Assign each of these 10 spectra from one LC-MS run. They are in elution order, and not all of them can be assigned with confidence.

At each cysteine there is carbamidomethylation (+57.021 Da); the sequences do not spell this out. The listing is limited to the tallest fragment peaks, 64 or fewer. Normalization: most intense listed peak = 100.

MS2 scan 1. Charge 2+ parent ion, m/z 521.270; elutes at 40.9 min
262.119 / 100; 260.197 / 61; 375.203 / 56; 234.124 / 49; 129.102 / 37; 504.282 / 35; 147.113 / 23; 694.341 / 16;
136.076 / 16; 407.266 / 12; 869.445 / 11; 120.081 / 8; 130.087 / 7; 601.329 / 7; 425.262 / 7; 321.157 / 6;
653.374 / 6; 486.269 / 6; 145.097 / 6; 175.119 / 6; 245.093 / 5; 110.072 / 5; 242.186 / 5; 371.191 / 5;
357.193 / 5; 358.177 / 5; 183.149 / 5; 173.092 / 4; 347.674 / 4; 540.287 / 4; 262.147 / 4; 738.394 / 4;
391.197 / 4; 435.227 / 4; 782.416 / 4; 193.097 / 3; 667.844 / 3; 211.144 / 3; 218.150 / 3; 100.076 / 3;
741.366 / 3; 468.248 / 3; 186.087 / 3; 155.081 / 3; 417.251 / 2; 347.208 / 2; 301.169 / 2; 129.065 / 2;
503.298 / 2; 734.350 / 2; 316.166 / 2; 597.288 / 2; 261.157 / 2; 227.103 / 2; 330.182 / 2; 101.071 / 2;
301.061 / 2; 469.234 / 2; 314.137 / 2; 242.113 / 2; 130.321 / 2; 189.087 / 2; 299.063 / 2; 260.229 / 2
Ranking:
#1 ATSELDHLR: 0.90
Fragment ions:
- y1, 175.119
- y3, 425.262
- y4, 540.287
- y5, 653.374
- y6, 782.416
- y7, 869.445
- y7^2, 435.227
- b2, 173.092
- b2-H2O, 155.081
- b3-H2O, 242.113
- a2, 145.097
- imm H, 110.072

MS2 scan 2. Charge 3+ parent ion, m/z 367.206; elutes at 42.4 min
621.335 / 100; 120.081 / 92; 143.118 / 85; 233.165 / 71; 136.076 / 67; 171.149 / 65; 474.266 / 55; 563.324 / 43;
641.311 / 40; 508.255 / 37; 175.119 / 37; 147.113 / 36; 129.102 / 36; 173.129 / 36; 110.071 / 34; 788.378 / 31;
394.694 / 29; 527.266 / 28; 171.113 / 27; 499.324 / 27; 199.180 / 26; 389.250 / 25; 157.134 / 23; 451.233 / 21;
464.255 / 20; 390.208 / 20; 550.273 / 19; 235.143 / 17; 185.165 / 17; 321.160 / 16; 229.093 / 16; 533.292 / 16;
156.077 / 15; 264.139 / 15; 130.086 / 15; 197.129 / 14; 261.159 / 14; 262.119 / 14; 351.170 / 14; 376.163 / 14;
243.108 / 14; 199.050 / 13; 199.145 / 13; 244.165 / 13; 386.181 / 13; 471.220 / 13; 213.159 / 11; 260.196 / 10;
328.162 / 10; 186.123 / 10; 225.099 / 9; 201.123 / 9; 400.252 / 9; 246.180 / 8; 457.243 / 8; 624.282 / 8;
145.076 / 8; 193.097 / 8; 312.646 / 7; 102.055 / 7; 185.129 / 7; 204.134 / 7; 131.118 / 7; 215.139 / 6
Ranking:
#1 VVLFNHSQR: 0.99
Fragment ions:
- y1, 175.119
- y3, 390.208
- y4, 527.266
- y4^2, 264.139
- y5, 641.311
- y5^2, 321.160
- y6, 788.378
- y6^2, 394.694
- y7^2, 451.233
- b2, 199.145
- y5-NH3, 624.282
- y5-NH3^2, 312.646
- y6-NH3^2, 386.181
- a2, 171.149
- imm H, 110.071
- imm F, 120.081

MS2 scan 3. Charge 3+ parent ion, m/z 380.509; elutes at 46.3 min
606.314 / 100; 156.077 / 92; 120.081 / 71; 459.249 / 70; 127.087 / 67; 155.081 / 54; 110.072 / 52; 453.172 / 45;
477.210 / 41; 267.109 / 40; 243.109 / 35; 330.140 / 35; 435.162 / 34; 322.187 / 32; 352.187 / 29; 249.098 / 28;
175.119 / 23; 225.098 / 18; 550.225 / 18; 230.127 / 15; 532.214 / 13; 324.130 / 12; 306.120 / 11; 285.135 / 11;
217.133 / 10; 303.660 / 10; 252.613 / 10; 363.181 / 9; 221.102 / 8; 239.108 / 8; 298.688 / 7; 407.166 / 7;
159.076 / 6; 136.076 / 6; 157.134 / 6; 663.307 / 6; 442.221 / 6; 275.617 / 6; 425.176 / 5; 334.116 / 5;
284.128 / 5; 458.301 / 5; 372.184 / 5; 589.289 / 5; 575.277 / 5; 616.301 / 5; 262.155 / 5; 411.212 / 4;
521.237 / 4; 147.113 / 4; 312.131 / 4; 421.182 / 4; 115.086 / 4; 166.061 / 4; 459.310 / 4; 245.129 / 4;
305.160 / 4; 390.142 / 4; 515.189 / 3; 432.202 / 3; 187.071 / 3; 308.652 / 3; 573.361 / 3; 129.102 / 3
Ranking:
#1 TCKSINECK: 0.55
#2 other: 0.45
Fragment ions:
- y1, 147.113
- y4, 550.225
- y4^2, 275.617
- y5, 663.307
- b4, 477.210
- b4^2, 239.108
- y1-H2O, 129.102
- y4-H2O, 532.214

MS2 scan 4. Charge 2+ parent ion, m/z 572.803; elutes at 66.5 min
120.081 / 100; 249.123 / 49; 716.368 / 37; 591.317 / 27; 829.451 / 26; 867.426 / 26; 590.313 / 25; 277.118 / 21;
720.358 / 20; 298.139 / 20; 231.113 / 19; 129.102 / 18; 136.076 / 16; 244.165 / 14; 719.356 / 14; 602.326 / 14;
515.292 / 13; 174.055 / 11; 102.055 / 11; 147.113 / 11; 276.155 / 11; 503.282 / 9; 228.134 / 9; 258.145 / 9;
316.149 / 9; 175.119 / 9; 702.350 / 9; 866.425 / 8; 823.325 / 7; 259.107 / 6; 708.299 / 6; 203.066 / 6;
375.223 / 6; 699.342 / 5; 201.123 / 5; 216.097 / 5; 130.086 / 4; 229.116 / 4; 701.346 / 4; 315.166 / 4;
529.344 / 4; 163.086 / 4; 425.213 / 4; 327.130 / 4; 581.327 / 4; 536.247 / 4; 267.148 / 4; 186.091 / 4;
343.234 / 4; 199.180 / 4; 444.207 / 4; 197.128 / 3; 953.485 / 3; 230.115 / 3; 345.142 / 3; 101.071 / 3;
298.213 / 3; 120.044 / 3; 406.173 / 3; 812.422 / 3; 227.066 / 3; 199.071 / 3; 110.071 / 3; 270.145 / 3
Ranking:
#1 DSIINSPVSGR: 0.99
Fragment ions:
- y1, 175.119
- y5, 515.292
- y6, 602.326
- y7, 716.368
- y8, 829.451
- b2, 203.066
- b3, 316.149
- y7-NH3, 699.342
- y8-NH3, 812.422
- b3-H2O, 298.139
- internal INS, 315.166

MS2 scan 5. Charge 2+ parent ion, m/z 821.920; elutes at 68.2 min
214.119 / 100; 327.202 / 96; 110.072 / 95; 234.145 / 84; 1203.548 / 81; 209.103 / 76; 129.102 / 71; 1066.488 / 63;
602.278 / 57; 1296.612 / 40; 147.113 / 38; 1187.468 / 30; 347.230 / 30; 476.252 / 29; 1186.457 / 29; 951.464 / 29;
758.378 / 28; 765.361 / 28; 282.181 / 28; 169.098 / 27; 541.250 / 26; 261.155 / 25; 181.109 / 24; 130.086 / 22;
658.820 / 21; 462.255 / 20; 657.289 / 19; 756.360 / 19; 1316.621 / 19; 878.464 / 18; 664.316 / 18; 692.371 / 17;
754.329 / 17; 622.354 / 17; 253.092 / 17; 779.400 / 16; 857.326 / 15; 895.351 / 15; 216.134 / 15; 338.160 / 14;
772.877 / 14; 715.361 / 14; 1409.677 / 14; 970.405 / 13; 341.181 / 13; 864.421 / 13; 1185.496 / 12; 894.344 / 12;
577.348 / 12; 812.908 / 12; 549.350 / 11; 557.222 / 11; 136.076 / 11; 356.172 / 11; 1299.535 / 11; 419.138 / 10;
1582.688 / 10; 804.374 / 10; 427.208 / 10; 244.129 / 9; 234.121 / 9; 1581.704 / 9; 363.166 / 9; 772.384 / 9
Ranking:
#1 VNLLHDSVTSDDISK: 0.99
Fragment ions:
- y1, 147.113
- y2, 234.145
- y3, 347.230
- y4, 462.255
- y6, 664.316
- y7, 765.361
- y8, 864.421
- y9, 951.464
- y10, 1066.488
- y11, 1203.548
- y11^2, 602.278
- y12, 1316.621
- y12^2, 658.820
- y13^2, 715.361
- y14^2, 772.384
- b2, 214.119
- b3, 327.202
- b5, 577.348
- b6, 692.371
- b7, 779.400
- b8, 878.464
- b12, 1296.612
- b13, 1409.677
- y1-H2O, 129.102
- y1-NH3, 130.086
- y2-H2O, 216.134
- a5, 549.350
- prec-H2O^2, 812.908
- internal HD, 253.092
- internal TSDD, 419.138
- imm H, 110.072

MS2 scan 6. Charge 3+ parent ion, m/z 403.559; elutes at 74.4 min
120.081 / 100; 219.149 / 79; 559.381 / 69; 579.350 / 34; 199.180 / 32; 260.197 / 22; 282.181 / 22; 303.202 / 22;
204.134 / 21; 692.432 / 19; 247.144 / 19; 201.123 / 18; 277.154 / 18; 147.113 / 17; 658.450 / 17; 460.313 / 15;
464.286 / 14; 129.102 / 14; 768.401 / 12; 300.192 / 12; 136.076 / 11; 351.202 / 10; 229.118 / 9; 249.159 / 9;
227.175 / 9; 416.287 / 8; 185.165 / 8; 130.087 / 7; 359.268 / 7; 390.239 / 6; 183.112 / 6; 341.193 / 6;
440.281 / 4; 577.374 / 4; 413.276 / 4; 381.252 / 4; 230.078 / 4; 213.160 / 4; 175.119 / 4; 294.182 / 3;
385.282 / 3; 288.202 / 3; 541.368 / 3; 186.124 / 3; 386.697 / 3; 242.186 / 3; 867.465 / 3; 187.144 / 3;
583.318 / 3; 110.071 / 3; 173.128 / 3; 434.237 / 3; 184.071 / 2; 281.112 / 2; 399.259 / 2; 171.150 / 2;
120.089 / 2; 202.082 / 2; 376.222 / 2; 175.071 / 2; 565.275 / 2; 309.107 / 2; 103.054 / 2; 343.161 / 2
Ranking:
#1 LDLVGQLEHGK: 0.90
Fragment ions:
- y1, 147.113
- y2, 204.134
- y3, 341.193
- y5, 583.318
- y7, 768.401
- y8, 867.465
- y8^2, 434.237
- b2, 229.118
- y1-H2O, 129.102
- y1-NH3, 130.087
- y2-H2O, 186.124
- a2, 201.123
- imm H, 110.071

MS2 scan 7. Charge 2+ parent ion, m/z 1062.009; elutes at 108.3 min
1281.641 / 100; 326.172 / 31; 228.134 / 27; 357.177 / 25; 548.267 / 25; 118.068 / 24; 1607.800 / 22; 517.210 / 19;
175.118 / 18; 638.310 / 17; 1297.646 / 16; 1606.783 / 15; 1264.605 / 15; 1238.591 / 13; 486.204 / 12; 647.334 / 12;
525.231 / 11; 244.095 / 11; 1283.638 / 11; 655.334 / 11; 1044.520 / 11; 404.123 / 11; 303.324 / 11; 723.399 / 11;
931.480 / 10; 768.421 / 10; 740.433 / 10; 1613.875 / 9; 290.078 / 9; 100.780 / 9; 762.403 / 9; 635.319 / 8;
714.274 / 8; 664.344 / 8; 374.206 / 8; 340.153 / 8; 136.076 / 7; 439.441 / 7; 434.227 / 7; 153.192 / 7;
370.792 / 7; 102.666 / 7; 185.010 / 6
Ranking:
#1 LNECPLDPGGYFIVNGTEK: 0.90
Fragment ions:
- y4, 434.227
- y5, 548.267
- y6, 647.334
- y12, 1281.641
- y15, 1606.783
- b2, 228.134
- b3, 357.177
- b4, 517.210
- y12-NH3, 1264.605
- b3-NH3, 340.153
- internal NE, 244.095
- internal EC, 290.078
- internal PLD, 326.172
- internal NEC, 404.123
- internal CPLD, 486.204
- internal PGGYFI, 635.319
- imm Y, 136.076
- y15+i, 1607.800

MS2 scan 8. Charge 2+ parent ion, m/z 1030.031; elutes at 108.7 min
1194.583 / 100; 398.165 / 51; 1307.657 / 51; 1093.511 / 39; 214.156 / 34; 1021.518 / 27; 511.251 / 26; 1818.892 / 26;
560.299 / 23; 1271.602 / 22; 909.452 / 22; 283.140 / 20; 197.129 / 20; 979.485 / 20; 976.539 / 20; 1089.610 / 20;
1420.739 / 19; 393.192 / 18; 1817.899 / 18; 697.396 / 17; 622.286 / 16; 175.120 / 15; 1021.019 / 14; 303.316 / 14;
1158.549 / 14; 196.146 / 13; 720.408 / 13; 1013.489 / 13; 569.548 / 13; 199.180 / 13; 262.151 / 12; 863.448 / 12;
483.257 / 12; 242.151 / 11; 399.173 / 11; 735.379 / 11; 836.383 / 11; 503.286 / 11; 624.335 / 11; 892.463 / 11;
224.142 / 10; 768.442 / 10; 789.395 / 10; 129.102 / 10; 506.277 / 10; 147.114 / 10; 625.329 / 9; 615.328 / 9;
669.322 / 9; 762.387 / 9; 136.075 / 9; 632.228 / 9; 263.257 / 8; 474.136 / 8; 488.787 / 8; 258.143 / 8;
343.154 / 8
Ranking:
#1 QLPANDLITNSGDLTIMSR: 0.99
Fragment ions:
- y1, 175.120
- y2, 262.151
- y3, 393.192
- y4, 506.277
- y6, 720.408
- y8, 892.463
- y9, 979.485
- y10, 1093.511
- y11, 1194.583
- y12, 1307.657
- y13, 1420.739
- y17, 1817.899
- y17^2, 909.452
- b2, 242.151
- b2-H2O, 224.142
- b6-NH3, 622.286
- b7-NH3, 735.379
- a2, 214.156
- prec-H2O^2, 1021.019
- prec-NH3^2, 1021.518
- internal PAN, 283.140
- internal PAND, 398.165
- internal PANDL, 511.251
- internal PANDLI, 624.335
- y17+i, 1818.892

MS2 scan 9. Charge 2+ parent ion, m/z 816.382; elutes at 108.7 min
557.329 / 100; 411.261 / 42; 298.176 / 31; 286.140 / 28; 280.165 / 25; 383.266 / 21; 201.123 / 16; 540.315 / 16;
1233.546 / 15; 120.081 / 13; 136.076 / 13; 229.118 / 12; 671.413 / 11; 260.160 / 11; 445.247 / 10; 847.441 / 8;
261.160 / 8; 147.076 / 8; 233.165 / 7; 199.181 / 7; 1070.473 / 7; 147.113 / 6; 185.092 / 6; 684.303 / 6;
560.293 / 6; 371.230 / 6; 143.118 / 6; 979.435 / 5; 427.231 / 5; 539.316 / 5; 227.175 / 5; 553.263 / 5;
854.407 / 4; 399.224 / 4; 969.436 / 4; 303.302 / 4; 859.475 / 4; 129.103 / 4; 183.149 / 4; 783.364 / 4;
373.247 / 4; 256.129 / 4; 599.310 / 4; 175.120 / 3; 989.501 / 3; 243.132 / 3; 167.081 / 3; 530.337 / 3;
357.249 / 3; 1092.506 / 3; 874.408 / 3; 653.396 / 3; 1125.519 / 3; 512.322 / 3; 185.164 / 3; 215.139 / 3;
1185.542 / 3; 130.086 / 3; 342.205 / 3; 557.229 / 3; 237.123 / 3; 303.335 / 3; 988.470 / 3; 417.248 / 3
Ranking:
#1 DLGIYTDAVMNEYK: 0.99
Fragment ions:
- y1, 147.113
- y4, 553.263
- y5, 684.303
- y6, 783.364
- y7, 854.407
- y8, 969.436
- y9, 1070.473
- y10, 1233.546
- b2, 229.118
- b3, 286.140
- b4, 399.224
- y1-H2O, 129.103
- y1-NH3, 130.086
- a2, 201.123
- a4, 371.230
- imm Y, 136.076

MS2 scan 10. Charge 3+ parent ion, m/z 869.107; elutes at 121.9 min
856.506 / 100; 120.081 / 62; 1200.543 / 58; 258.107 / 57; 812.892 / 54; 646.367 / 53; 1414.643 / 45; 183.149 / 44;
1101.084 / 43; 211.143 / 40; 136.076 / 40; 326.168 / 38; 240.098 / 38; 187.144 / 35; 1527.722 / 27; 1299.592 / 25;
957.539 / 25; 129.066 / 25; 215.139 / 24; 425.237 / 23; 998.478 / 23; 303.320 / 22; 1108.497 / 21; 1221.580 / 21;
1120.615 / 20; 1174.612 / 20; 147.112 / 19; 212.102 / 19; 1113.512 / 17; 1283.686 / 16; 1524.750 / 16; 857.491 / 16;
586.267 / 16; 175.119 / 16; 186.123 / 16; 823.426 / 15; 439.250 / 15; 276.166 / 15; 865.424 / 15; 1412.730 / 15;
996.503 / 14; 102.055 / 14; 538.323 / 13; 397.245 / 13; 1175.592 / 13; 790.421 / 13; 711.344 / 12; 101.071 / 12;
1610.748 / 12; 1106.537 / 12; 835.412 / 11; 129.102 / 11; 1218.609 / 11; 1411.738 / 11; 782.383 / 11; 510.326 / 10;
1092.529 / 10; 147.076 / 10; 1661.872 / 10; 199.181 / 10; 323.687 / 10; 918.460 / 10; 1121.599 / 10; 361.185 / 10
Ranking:
#1 EQFPNLQSHLQYYTPLPFLNR: 0.99
Fragment ions:
- y1, 175.119
- y5, 646.367
- y5^2, 323.687
- y7, 856.506
- y8, 957.539
- y9, 1120.615
- y10, 1283.686
- y11, 1411.738
- y13, 1661.872
- y18^2, 1101.084
- y19^2, 1174.612
- b2, 258.107
- b2-H2O, 240.098
- b6-H2O, 711.344
- a1, 102.055
- imm Q, 101.071
- imm F, 120.081
- imm Y, 136.076
- y11+i, 1412.730

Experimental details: Protease used: trypsin. Fragmentation | HCD.